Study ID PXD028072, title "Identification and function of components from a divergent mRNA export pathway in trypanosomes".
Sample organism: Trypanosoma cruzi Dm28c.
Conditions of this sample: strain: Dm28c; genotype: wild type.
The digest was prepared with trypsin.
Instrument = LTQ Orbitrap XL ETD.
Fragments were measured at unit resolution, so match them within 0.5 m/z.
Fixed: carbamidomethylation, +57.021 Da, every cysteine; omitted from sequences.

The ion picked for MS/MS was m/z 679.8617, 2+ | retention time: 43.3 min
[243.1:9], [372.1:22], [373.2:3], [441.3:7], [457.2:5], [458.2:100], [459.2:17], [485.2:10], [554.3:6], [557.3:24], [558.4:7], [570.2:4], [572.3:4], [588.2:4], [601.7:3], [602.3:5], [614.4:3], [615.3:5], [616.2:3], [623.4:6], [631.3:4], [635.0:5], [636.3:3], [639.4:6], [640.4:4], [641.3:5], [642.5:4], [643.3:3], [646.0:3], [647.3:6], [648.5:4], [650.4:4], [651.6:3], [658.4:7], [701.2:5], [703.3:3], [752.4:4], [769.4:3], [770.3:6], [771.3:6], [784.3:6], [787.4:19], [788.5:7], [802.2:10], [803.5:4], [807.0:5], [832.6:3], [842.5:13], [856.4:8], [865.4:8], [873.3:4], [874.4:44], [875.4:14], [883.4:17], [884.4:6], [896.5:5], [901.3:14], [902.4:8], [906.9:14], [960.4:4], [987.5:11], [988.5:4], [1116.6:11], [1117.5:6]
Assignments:
458.2 y4
557.3 y5
658.4 y6
787.4 y7
874.4 y8
987.5 y9
1116.6 y10
623.4 y11^2
243.1 b2
372.1 b3
485.2 b4
572.3 b5
701.2 b6
802.2 b7
901.3 b8
441.3 y4-NH3
641.3 y6-NH3
769.4 y7-H2O
770.3 y7-NH3
856.4 y8-H2O
554.3 b5-H2O
784.3 b7-H2O
883.4 b8-H2O
457.2 a4
373.2 b3 iso1
459.2 y4 iso1
558.4 y5 iso1
788.5 y7 iso1
875.4 y8 iso1
884.4 b8-H2O iso1
902.4 b8 iso1
988.5 y9 iso1
1117.5 y10 iso1
Possible sequences:
1) IEEISETVPVSR, probability 0.99
Intensity explained: 74%; Backbone bonds with an ion: 8 of 11; Source protein: T-complex protein 1 subunit epsilon (TCDM_04420, V5DHJ5); Protein positions: 144-155; Measured neutral mass: 1357.709 Da